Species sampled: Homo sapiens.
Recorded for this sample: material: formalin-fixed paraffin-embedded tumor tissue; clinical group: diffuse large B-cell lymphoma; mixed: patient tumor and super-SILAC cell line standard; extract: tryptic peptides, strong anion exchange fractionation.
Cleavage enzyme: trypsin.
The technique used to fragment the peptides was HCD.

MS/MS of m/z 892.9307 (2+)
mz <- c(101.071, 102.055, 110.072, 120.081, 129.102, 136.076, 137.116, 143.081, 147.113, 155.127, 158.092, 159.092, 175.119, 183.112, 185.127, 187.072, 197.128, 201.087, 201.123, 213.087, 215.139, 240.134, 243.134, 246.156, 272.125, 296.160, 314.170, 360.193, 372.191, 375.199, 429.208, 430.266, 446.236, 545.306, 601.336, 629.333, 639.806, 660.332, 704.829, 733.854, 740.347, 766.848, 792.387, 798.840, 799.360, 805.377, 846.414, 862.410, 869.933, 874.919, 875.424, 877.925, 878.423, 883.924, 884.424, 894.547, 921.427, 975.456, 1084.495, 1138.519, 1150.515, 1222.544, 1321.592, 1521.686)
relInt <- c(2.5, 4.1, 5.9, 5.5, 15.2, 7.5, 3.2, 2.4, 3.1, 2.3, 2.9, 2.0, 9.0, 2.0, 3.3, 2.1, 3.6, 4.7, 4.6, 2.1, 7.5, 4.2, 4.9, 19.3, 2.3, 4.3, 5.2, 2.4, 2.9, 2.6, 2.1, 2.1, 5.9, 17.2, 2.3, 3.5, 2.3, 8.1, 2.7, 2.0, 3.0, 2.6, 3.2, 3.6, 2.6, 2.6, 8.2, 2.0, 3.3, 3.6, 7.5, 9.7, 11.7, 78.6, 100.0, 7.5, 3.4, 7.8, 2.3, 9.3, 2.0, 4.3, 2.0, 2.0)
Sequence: (ac)-YLAEKYEWDVAEAR
Estimated confidence: very high
Modified residues: acetylation on the N-terminus | Molecular formula: C82H117N19O26 | Explained intensity: 68% | Bond coverage: 10 of 13 | Source protein: Elongation factor 2 (EEF2, P13639) | Protein positions: 634-647 | Precursor neutral mass: 1783.847 Da | Order not shown by the fragments: Y1-L2, A3-K5
Peak assignments: 102.055 = imm. E, 136.076 = imm. Y, 158.092 = y1-NH3, 159.092 = imm. W, 175.119 = y1, 185.127 = internal LA, 201.087 = internal AE, 246.156 = y2, 272.125 = internal AEA, 296.160 = internal LAE-H2O, 314.170 = internal LAE, 372.191 = b3-H2O, 375.199 = y3, 429.208 = y4-NH3, 446.236 = y4, 545.306 = y5, 629.333 = b5-H2O, 660.332 = y6, 733.854 = y12 2+, 792.387 = b6-H2O, 846.414 = y7, 883.924 = p-H2O 2+, 884.424 = p-NH3 2+, 975.456 = y8, 1138.519 = y9, 1222.544 = b9-H2O, 1521.686 = b12-H2O